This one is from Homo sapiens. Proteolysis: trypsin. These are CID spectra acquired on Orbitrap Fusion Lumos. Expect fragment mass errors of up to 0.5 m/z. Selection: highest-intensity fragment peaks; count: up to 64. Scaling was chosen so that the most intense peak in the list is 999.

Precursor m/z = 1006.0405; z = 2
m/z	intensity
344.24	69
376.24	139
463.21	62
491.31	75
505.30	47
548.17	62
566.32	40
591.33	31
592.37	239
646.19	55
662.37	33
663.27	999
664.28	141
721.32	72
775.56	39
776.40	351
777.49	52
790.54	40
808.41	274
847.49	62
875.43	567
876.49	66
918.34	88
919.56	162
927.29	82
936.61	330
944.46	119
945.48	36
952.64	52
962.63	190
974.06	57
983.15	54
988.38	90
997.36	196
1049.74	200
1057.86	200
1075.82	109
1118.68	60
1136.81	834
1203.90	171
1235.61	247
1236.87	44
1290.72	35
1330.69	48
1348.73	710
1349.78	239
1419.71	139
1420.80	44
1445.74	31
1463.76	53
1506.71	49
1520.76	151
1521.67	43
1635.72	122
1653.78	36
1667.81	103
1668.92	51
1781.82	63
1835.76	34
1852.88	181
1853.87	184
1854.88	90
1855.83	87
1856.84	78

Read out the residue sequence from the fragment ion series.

Precursor record: m/z 1006.0405 | charge 2+ | neutral mass 2010.066 Da.

y ladder, read from the C-terminal end, beginning with water plus a proton (19.018):
y1 376.24: +357.22 = K(+229.16)
y2 505.30: +129.06 = E
y3 592.37: +87.07 = S
y4 721.32: +128.95 = E
y5 808.41: +87.09 = S
y6 936.61: +128.20 = Q
y7 1049.74: +113.13 = L/I
y8 1136.81: +87.07 = S
y9 1235.61: +98.80 = V
y10 1348.73: +113.12 = L/I
y11 1463.76: +115.03 = D
y12 1520.76: +57.00 = G
y13 1667.81: +147.05 = F
Subtract the last y ion from the whole peptide (MH+): 343.26 = N with the terminal +229.16

The b ions, taken from the N-terminus, build up from a proton (1.007):
b1 344.24: +343.23 = N with the terminal +229.16
b2 491.31: +147.07 = F
b3 548.17: +56.86 = G
b4 663.27: +115.10 = D
b5 776.40: +113.13 = L/I
b6 875.43: +99.03 = V
b7 962.63: +87.20 = S
b 1290.72: +328.09 = a gap, left open
b 1419.71: +128.99 = E
b 1506.71: +87.00 = S
b 1635.72: +129.01 = E
MH+ minus water minus the last b ion: 357.34 = K(+229.16)

Spectrum assigned to [+229.1629]-NFGDLVSIQSESEK[+229.1629] (calc. 2010.068 Da). Note that the steps do not separate L from I.

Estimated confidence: firm
Interpreted peaks: 344.24: b1, 376.24: y1, 463.21: a2, 491.31: b2, 505.30: y2, 548.17: b3, 592.37: y3, 646.19: b4-NH3, 663.27: b4, 664.28: b4 iso1, 721.32: y4, 776.40: b5, 777.49: b5 iso1, 790.54: y5-H2O, 808.41: y5, 847.49: a6, 875.43: b6, 876.49: b6 iso1, 936.61: y6, 944.46: b7-H2O, 962.63: b7, 1049.74: y7, 1118.68: y8-H2O, 1136.81: y8, 1235.61: y9, 1290.72: b10, 1330.69: y10-H2O, 1348.73: y10, 1349.78: y10 iso1, 1419.71: b11, 1420.80: b11 iso1, 1445.74: y11-H2O, 1463.76: y11, 1506.71: b12, 1520.76: y12, 1521.67: y12 iso1, 1635.72: b13, 1667.81: y13, 1668.92: y13 iso1